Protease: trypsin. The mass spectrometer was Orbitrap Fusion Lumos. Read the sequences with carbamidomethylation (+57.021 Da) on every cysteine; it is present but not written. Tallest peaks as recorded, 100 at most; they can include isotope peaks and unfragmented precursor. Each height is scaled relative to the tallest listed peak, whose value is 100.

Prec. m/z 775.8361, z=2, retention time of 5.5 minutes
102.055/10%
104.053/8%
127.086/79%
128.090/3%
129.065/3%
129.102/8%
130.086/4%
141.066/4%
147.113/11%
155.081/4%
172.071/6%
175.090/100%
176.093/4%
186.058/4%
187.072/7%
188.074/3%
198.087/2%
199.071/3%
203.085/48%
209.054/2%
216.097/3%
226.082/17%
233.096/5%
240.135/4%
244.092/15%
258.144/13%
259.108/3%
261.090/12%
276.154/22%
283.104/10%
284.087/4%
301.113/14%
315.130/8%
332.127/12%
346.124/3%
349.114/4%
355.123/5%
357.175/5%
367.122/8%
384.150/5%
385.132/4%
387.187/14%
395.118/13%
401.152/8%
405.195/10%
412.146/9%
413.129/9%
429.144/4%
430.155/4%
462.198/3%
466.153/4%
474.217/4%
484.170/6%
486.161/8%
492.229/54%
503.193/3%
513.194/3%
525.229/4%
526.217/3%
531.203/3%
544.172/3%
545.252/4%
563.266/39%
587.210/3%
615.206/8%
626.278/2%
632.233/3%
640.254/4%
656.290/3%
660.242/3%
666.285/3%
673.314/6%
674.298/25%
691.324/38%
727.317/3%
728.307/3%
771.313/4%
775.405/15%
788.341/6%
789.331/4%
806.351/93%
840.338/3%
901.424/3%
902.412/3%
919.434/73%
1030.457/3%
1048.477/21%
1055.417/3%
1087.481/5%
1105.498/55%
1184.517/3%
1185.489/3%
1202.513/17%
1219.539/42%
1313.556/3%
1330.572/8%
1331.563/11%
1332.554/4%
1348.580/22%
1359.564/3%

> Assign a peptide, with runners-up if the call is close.
AMENGEIDQASEEK
Reliability: 99%

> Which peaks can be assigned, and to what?
102.06 = immonium E | 104.05 = immonium M | 129.10 = y1-H2O | 130.09 = y1-NH3 | 147.11 = y1 | 172.07 = internal NG | 175.09 = a2 | 176.09 = a2 iso1 | 187.07 = internal GE | 203.09 = b2 | 216.10 = internal EN-CO | 226.08 = internal EN-H2O | 233.10 = internal ME-CO | 244.09 = internal EN | 258.14 = y2-H2O | 261.09 = internal ME | 276.15 = y2 | 283.10 = internal ENG-H2O | 301.11 = internal ENG | 315.13 = internal DQA | 332.13 = b3 | 346.12 = internal SEE | 357.18 = internal IDQ | 387.19 = y3-H2O | 405.20 = y3 | 429.14 = b4-NH3 | 430.16 = internal ENGE | 474.22 = y4-H2O | 486.16 = b5-NH3 | 492.23 = y4 | 503.19 = b5 | 545.25 = y5-H2O | 563.27 = y5 | 615.21 = b6-NH3 | 632.23 = b6 | 666.29 = y12-NH3++ | 673.31 = y6-H2O | 674.30 = y6-NH3 | 691.32 = y6 | 788.34 = y7-H2O | 789.33 = y7-NH3 | 806.35 = y7 | 901.42 = y8-H2O | 902.41 = y8-NH3 | 919.43 = y8 | 1030.46 = y9-H2O | 1048.48 = y9 | 1087.48 = y10-H2O | 1105.50 = y10 | 1202.51 = y11-NH3 | 1219.54 = y11 | 1330.57 = y12-H2O | 1331.56 = y12-NH3 | 1348.58 = y12

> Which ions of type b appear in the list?
b2, b3, b5 and b6.

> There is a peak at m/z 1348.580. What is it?
Ion y12 is the peak at m/z 1348.580: the last 12 residues (ENGEIDQASEEK), charge 1+.